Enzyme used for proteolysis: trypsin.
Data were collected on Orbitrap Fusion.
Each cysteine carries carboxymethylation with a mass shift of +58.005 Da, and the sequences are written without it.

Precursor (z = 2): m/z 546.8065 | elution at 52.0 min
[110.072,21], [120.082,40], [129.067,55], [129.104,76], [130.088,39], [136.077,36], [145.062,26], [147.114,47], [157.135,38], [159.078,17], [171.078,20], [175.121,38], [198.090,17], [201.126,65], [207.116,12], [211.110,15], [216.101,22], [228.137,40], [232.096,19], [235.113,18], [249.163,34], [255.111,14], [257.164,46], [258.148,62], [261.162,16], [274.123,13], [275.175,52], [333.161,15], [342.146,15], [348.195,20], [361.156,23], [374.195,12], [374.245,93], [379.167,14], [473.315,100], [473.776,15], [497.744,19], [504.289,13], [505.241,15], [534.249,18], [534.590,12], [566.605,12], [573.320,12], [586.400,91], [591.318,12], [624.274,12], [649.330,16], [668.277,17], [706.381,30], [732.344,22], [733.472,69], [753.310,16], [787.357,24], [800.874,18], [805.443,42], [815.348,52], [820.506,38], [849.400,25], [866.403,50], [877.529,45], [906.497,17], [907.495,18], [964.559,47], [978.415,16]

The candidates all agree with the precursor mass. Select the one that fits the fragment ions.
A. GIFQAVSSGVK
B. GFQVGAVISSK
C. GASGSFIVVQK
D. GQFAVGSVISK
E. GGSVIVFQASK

C - GASGSFIVVQK. b and y ion matches: 1 for A, 2 for B, 11 for C, 2 for D and 1 for E.

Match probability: 0.99
Assigned peaks: immonium F at 120.082 | b2 at 129.067 | y1-H2O at 129.104 | y1-NH3 at 130.088 | int SG at 145.062 | y1 at 147.114 | int AS at 159.078 | b3-H2O at 198.090 | int SF-CO at 207.116 | b3 at 216.101 | int VQ at 228.137 | int SGS at 232.096 | int SF at 235.113 | b4-H2O at 255.111 | y2-H2O at 257.164 | y2-NH3 at 258.148 | int FI at 261.162 | y2 at 275.175 | b5-H2O at 342.146 | int SFI at 348.195 | y3 at 374.245 | int SGSF at 379.167 | y4 at 473.315 | y9-H2O²⁺ at 473.776 | y5 at 586.400 | y6 at 733.472 | y7 at 820.506 | y8 at 877.529 | y9 at 964.559